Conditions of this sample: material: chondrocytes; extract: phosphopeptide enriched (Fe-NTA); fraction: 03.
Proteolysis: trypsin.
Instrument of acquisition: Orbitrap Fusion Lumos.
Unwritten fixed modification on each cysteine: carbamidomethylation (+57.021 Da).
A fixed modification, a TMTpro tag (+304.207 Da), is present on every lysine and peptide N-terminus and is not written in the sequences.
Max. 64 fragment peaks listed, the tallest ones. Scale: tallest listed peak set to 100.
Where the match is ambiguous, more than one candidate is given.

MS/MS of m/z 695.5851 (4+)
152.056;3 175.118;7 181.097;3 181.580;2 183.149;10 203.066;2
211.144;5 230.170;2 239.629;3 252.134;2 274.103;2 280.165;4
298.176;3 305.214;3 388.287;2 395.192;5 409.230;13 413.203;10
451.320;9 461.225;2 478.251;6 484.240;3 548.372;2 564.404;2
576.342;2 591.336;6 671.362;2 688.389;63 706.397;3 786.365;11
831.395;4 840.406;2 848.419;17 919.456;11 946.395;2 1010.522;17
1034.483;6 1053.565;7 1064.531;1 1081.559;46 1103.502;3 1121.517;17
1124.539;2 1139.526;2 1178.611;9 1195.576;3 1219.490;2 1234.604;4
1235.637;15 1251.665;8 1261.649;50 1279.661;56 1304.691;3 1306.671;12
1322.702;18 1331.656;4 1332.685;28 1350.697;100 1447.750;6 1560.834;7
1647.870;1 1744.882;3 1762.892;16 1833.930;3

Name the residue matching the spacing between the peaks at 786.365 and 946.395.
Peak-to-peak difference 160.030; matches cysteine (C) with carbamidomethylation, residue mass 160.031.

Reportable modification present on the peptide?
Yes, this peptide carries phosphorylation on S19.

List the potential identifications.
RDFASEAPTAPLSDACPLS[+79.9663]PHR, 0.99

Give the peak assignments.
175.118 [y1+], 409.230 [y3+], 786.365 [y6+], 946.395 [y7+], 1219.490 [y10+], 576.342 [b2+], 1010.522 [b6+], 1081.559 [b7+], 1178.611 [b8+], 1279.661 [b9+], 1350.697 [b10+], 1447.750 [b11+], 1560.834 [b12+], 1647.870 [b13+], 1762.892 [b14+], 1833.930 [b15+], 478.251 [y4-H3PO4+], 239.629 [y4-H3PO4++], 591.336 [y5-H3PO4+], 688.389 [y6-H3PO4+], 848.419 [y7-H3PO4+], 919.456 [y8-H3PO4+], 1034.483 [y9-H3PO4+], 1121.517 [y10-H3PO4+], 1234.604 [y11-H3PO4+], 1331.656 [y12-H3PO4+], 280.165 [b2-NH3++], 1064.531 [b7-NH3+], 1261.649 [b9-H2O+], 1332.685 [b10-H2O+], 1744.882 [b14-H2O+], 1053.565 [a7+], 1251.665 [a9+], 1322.702 [a10+], 183.149 [int(PL-CO)], 203.066 [int(SD)], 211.144 [int(PL)], 274.103 [int(SDA)], 298.176 [int(PLS)], 413.203 [int(PLSD)], 484.240 [int(PLSDA)], 305.214 [whole tag]